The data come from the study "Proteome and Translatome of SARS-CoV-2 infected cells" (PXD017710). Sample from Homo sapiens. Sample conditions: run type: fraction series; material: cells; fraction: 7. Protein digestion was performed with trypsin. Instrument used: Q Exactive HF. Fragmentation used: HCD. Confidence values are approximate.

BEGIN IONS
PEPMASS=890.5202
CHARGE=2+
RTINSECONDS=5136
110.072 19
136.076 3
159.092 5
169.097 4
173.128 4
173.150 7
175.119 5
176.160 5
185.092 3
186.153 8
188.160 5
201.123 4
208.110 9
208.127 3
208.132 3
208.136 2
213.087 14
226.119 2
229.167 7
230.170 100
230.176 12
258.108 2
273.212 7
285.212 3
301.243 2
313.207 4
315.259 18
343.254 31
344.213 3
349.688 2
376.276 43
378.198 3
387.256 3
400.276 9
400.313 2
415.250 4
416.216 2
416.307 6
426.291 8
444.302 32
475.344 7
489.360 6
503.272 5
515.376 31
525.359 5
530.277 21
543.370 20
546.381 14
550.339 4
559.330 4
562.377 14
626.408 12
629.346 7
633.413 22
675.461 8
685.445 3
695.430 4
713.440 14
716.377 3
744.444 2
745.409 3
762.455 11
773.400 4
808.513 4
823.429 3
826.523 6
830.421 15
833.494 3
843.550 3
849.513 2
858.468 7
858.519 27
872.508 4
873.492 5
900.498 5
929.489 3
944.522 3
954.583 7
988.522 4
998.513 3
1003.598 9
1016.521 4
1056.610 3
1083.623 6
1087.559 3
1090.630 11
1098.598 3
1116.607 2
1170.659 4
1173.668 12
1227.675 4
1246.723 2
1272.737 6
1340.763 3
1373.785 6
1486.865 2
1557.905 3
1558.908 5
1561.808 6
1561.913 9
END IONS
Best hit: [TMT6plex]-LTVM[Oxidation]SLQESGLK[TMT6plex]
Certainty: 99%
Chemical formula: C72[13C]8H140N16[15N]2O24S; Calculated mass: 1779.0218 Da; Precursor mass error: +2.3 ppm; Intensity explained: 58%; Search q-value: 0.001; Precursor neutral mass: 1779.026 Da; Stretches of unproven order: L6-Q7
Explained peaks:
- y_1 +K[TMT6plex], 376.28
- y_2 +L, 489.36
- y_3 +G, 546.38
- y_4 +S, 633.41
- y_5 +E, 762.46
- y_7 +LQ, 1003.60
- y_8 +S, 1090.63
- b_1 +[TMT6plex]-L, 343.25
- b_2 +T, 444.30
- b_3 +V, 543.37
- y_5-H2O, 744.44
- y_6-NH3, 873.49
- y_9-CH4SO, 1173.67
- y_10-CH4SO, 1272.74
- y_11-CH4SO, 1373.79
- b_2-H2O, 426.29
- b_3-H2O, 525.36
- b_4-CH4SO, 626.41
- b_5-CH4SO, 713.44
- b_6-CH4SO, 826.52
- b_6-H2O, 872.51
- b_7-CH4SO, 954.58
- b_8-CH4SO, 1083.62
- b_9-CH4SO, 1170.66
- b_10-CH4SO, 1227.68
- b_11-CH4SO, 1340.76
- a_1, 315.26
- a_2, 416.31
- a_3, 515.38
- parent-CH4SO(2+), 858.52
- cleaved tag, 230.17